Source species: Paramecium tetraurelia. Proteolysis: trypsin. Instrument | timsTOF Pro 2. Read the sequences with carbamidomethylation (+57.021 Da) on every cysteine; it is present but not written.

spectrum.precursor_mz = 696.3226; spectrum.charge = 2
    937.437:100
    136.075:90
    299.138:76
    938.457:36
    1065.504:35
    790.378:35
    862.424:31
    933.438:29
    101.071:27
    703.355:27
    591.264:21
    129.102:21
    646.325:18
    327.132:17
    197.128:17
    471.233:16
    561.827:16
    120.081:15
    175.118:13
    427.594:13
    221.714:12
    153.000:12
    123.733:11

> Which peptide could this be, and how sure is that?
YYQFSGPNPYR (confidence 99%)

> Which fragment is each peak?
101.071 immonium Q, 120.081 immonium F, 136.075 immonium Y, 175.118 y1, 299.138 a2, 327.132 b2, 646.325 y5, 703.355 y6, 790.378 y7, 937.437 y8, 1065.504 y9

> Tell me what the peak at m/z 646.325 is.
m/z 646.325 is y5: the last 5 residues (PNPYR), charge 1+.

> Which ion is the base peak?
m/z 937.437, ion y8, the last 8 residues (FSGPNPYR), charge 1+.